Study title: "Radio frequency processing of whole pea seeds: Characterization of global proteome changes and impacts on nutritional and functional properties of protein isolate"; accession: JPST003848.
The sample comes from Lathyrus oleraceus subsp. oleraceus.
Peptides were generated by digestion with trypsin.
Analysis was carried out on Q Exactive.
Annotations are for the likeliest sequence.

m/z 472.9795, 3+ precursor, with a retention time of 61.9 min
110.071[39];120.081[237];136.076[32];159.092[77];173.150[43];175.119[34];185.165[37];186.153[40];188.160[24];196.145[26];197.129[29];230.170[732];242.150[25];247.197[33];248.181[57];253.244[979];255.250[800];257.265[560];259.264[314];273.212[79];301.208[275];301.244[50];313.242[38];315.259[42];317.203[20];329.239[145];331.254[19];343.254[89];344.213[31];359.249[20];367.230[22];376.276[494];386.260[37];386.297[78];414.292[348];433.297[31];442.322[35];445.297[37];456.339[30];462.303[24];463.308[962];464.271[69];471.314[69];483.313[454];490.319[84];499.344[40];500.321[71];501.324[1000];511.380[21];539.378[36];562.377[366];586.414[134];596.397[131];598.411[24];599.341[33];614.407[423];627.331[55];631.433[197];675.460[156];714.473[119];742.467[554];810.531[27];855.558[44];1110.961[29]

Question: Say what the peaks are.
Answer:
* 376.276 = y1 +K(tmt)
* 463.308 = y2 +S
* 562.377 = y3 +V
* 675.460 = y4 +L
* 301.208 = b1 +(tmt)-A
* 414.292 = b2 +L
* 501.324 = b3 +S
* 614.407 = b4 +L
* 742.467 = b5 +Q
* 855.558 = b6 +L
* 359.249 = y1-NH3
* 445.297 = y2-H2O
* 483.313 = b3-H2O
* 596.397 = b4-H2O
* 273.212 = a1
* 386.297 = a2
* 586.414 = a4
* 714.473 = a5
* 242.150 = internal-LQ
* 230.170 = tag ion

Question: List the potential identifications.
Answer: (tmt)-ALSLQLVSK(tmt), near certain

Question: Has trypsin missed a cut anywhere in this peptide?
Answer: None present.